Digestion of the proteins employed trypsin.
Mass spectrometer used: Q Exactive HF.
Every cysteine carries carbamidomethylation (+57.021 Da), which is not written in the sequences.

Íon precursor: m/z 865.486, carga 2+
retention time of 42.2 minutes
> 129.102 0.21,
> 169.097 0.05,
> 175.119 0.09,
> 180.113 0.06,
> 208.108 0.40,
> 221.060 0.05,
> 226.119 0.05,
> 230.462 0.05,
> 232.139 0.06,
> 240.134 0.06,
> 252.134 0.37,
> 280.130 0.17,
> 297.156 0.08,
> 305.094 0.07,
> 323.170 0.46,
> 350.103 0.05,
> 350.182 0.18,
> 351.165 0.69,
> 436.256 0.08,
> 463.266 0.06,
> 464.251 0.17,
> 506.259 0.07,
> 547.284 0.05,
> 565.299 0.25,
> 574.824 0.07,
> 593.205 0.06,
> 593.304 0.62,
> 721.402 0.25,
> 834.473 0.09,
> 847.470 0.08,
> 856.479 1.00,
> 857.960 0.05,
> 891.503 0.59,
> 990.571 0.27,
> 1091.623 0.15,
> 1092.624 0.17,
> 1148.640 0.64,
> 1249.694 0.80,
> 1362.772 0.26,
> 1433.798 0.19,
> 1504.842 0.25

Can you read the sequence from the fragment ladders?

The precursor sits at m/z 865.486 with charge 2+, so the neutral mass is 1728.957 Da.

From a start of water plus a proton (19.018), the y ions read from the C-terminal end:
y1 175.119: +156.101 = R
y2 232.139: +57.020 = G
y 593.304: +361.165 = a stretch that the mass alone does not identify
y 721.402: +128.098 = K
y 834.473: +113.071 = L/I
y 891.503: +57.030 = G
y 990.571: +99.068 = V
y 1091.623: +101.052 = T
y 1148.640: +57.017 = G
y 1249.694: +101.054 = T
y 1362.772: +113.078 = L/I
y 1433.798: +71.026 = A
y 1504.842: +71.044 = A
Last y -> MH+ (whole peptide): 225.12 = a gap that may be P + Q (this step gives no order)

b series from the N-terminal end, starting value H+ (1.007):
b2 226.119: +225.112 = a gap that may be P + Q (this step gives no order)
b3 297.156: +71.037 = A

From these steps alone: <gap 225.112>AALTGTVGLK<gap 361.165>GR. L = Leu or Ile.

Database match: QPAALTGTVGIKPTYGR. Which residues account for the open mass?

- QP: calculated 225.111, observed 225.112
- PTY: calculated 361.164, observed 361.165
Total: 1728.952 Da calculated, 1728.957 Da from the precursor.

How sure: 0.99
Fragment annotation: y1 = 175.119; y2 = 232.139; y5 = 593.304; y6 = 721.402; y7 = 834.473; y8 = 891.503; y9 = 990.571; y10 = 1091.623; y11 = 1148.640; y11 2+ = 574.824; y12 = 1249.694; y13 = 1362.772; y14 = 1433.798; y15 = 1504.842; b2 = 226.119; b3 = 297.156; b2-H2O = 208.108; b3-NH3 = 280.130; b4-H2O = 350.182; b4-NH3 = 351.165; b5-H2O = 463.266; b5-NH3 = 464.251; b6-NH3 = 565.299; parent-H2O 2+ = 856.479; internal-PA = 169.097; internal-PAA = 240.134; y10 M+1 = 1092.624